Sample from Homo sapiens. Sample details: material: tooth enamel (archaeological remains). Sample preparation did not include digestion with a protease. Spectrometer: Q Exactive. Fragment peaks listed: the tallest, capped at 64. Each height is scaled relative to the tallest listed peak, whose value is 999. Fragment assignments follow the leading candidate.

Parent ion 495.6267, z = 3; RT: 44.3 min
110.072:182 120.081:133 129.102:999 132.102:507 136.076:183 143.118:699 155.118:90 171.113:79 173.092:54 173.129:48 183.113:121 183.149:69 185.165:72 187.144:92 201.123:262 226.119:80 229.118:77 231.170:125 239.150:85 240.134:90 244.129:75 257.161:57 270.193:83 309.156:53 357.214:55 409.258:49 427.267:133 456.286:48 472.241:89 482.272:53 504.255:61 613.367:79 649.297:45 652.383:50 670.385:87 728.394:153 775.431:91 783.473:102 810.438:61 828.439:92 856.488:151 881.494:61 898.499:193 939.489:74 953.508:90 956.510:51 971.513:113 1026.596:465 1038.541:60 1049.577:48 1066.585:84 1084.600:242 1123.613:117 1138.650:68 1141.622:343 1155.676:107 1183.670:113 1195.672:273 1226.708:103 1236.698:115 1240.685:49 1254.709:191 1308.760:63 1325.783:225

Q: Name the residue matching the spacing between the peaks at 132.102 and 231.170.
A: The difference is 99.068, which corresponds to valine (V), residue mass 99.068.

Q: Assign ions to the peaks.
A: 132.102 is y1, 143.118 is a2, 171.113 is b2, 231.170 is y2, 357.214 is int KDI, 409.258 is b4-H2O, 427.267 is b4, 472.241 is int KDID, 652.383 is b6-H2O, 670.385 is b6, 783.473 is b7, 898.499 is b8, 1026.596 is b9, 1123.613 is b10-H2O, 1141.622 is b10, 1226.708 is a11, 1236.698 is b11-H2O, 1254.709 is b11

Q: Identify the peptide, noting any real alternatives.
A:
  GIKQKDIDKDLVI, 99%

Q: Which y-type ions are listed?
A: y1 and y2.

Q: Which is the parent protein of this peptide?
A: SPARC (SPARC, P09486), residues 291 to 303.